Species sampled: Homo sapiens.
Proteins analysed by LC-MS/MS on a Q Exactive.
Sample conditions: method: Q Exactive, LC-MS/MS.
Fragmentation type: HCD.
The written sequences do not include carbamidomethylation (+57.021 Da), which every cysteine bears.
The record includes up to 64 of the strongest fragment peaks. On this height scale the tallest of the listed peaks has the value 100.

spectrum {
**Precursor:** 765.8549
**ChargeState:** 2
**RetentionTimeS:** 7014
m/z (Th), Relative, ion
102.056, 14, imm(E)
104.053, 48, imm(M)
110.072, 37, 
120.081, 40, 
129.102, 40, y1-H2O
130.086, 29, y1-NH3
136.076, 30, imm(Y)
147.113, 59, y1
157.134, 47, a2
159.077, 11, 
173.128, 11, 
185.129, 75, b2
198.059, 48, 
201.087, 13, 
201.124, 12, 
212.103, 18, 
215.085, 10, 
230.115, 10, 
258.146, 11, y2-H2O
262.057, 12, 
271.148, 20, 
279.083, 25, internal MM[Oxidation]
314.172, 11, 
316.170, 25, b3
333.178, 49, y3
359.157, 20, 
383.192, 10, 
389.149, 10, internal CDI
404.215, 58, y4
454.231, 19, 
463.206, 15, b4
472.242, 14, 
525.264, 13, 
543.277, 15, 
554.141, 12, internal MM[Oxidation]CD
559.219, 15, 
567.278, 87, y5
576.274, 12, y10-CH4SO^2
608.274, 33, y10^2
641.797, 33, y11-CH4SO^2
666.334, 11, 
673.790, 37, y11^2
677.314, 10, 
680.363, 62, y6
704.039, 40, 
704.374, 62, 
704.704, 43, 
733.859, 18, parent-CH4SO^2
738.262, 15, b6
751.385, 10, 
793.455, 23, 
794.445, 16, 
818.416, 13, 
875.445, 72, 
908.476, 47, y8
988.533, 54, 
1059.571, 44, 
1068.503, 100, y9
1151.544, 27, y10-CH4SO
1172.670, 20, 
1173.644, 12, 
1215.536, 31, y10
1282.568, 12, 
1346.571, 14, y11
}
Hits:
#1 LAMM[Oxidation]CDIIYAGEK (prob. 99%)
Mass error: +1.6 ppm; Bonds covered: 10 of 12; Neutral mass: 1529.695 Da